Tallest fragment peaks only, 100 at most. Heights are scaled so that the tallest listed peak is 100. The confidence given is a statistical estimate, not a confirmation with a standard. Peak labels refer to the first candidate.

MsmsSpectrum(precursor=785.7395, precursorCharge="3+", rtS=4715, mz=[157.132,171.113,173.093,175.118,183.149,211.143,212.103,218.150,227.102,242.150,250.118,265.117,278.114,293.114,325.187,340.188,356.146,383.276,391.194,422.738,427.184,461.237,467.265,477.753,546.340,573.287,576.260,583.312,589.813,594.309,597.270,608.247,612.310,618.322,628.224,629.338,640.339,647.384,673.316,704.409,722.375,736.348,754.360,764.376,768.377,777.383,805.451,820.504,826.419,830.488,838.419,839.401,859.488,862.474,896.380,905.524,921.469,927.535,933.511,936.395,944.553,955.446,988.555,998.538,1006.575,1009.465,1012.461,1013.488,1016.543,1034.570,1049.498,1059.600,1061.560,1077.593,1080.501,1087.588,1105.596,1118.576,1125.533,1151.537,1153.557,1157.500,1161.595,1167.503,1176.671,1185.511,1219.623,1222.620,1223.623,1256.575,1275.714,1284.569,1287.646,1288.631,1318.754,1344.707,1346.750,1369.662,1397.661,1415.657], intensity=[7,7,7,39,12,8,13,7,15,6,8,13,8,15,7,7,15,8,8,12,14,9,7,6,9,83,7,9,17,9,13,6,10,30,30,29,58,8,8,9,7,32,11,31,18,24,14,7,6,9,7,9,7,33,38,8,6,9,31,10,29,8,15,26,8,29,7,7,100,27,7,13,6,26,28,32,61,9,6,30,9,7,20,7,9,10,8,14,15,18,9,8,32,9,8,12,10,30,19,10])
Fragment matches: y2 +AK at 218.150, y5 +PEE at 573.287, y6 +Y at 736.348, y7 +C(+57.02) at 896.380, y8 +I at 1009.465, y9 +A at 1080.501, y10 +A at 1151.537, b3 +RII at 383.276, b4 +Y at 546.340, b5 +T at 647.384, b6 +G at 704.409, b7 +T at 805.451, b8 +G at 862.474, b9 +A at 933.511, b9^2 at 467.265, b10 +T at 1034.570, b11 +A at 1105.596, b13 +VA at 1275.714, b14 +A at 1346.750, b8-H2O^2 at 422.738, b10-H2O at 1016.543, b11-H2O at 1087.588, a9 at 905.524, a14 at 1318.754, int(AVA) at 242.150, int(PEE) at 356.146, int(PEEA) at 427.184
Interpretation: RIIYTGTGATAVAAIC(+57.02)YPEEAK, 0.99
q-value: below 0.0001

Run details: Conditions of this sample: organism: Cuerna striata; material: spermatostyles (pooled from several males); extract: SDS-PAGE gel slice, in-gel tryptic digest; fraction: gel slice 2. The peptides come from proteins digested with trypsin. Spectra were acquired on Orbitrap Fusion Lumos.